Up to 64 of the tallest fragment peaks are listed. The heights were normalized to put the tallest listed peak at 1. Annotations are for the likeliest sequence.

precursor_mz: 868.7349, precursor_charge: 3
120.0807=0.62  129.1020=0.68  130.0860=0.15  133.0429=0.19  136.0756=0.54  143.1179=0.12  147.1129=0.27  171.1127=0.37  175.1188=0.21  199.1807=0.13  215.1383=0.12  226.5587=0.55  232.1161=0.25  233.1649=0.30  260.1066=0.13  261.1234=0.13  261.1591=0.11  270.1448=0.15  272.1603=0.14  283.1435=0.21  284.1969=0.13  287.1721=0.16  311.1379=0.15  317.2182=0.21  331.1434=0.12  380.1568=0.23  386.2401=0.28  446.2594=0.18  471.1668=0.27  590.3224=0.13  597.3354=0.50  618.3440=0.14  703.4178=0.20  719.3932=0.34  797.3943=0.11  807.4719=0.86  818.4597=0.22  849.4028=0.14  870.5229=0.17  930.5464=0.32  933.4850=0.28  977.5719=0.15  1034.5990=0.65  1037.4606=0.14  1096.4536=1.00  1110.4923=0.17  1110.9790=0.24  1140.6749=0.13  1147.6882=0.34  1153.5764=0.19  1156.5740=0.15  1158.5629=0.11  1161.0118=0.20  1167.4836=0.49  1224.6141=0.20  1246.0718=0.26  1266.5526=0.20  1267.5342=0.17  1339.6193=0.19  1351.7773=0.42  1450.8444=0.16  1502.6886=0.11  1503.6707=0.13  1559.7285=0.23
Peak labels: [(120.08, "Imm-F"), (129.10, "y1-H2O"), (130.09, "y1-NH3"), (133.04, "Imm-C(cam)"), (136.08, "Imm-Y"), (143.12, "a2"), (147.11, "y1"), (171.11, "b2"), (272.16, "internal GLT"), (284.20, "b3"), (317.22, "y3"), (446.26, "y4"), (618.34, "y6"), (719.39, "y7"), (818.46, "y8"), (933.49, "y9"), (1110.49, "y20++"), (1153.58, "y11"), (1161.01, "y21++"), (1224.61, "y12"), (1246.07, "y23++"), (1339.62, "y13"), (1502.69, "y14"), (1559.73, "y15")]
Shortlist:
1. IGLTFDTC[Carbamidomethyl]HGYDAGYDVTTAEGIK, 99%
Chemical formula: C114H170N28O40S
Monoisotopic mass: 2603.1850 Da
Precursor error: -0.8 ppm
Explained intensity: 37%
Bond coverage: 16 of 23
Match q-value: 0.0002
Protein: Probable endonuclease 4 (nfo, H9UCY9)
Measured neutral mass: 2603.183 Da
Residues the ladder does not order: F5-H9, G14-Y15, T19-A20, G22-I23

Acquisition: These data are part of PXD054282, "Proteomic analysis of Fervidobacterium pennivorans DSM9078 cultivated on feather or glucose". Taxonomy: Fervidobacterium pennivorans DSM 9078. The proteins were cleaved with trypsin. The instrument used was Orbitrap Exploris 480.